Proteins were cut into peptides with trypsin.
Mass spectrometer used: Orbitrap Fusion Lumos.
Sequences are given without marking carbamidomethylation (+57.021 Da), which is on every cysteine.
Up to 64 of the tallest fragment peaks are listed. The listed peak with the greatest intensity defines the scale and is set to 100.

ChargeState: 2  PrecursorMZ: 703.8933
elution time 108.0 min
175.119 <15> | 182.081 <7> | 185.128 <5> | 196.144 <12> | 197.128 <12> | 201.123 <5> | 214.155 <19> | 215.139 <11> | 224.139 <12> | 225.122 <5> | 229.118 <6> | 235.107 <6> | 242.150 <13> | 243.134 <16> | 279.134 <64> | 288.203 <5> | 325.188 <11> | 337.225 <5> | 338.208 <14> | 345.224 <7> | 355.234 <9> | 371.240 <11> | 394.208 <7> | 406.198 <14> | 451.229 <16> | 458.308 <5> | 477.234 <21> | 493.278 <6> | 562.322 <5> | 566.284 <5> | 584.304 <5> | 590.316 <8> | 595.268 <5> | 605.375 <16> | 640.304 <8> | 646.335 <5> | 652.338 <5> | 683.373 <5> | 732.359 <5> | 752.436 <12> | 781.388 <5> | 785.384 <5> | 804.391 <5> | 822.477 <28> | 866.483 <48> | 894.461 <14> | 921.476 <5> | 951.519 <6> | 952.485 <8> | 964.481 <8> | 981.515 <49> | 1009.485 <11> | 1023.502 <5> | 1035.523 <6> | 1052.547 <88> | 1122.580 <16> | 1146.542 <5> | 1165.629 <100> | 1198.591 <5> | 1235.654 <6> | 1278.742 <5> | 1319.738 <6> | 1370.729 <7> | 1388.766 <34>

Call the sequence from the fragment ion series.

The precursor has m/z 703.8933 and charge 2+, which gives a neutral mass of 1405.772 Da.

Take water plus a proton (19.018) as the start and read the y series from the C-terminus:
y1 175.119: +156.101 = R
y2 288.203: +113.084 = L/I
y3 345.224: +57.021 = G
y4 458.308: +113.084 = L/I
y5 605.375: +147.067 = F
y6 752.436: +147.061 = F
y7 866.483: +114.047 = N
y8 981.515: +115.032 = D
y9 1052.547: +71.032 = A
y10 1165.629: +113.082 = L/I
Subtracting the last y ion from MH+: 241.15 = a mass that would fit L/I + Q

Stepping through the b ions from the N-terminus, beginning from a proton (1.007):
b2 242.150: +241.143 = a mass that would fit L/I + Q
b3 355.234: +113.084 = L/I

Sequence with mass gaps: {241.143}LADNFFLGLR. L is written for L/I.

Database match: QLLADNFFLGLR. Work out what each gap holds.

- QL: calculated 241.143, observed 241.143
Calculated mass 1405.772 Da; observed 1405.772 Da.

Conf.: almost certain, 99%
Assignments: {"175.119": "y1", "185.128": "LA internal", "214.155": "a2", "224.139": "b2-H2O", "225.122": "b2-NH3", "242.150": "b2", "288.203": "y2", "337.225": "b3-H2O", "338.208": "b3-NH3", "345.224": "y3", "355.234": "b3", "458.308": "y4", "605.375": "y5", "752.436": "y6", "785.384": "b7-NH3", "866.483": "y7", "964.481": "y8-NH3", "981.515": "y8", "1035.523": "y9-NH3", "1052.547": "y9", "1165.629": "y10"}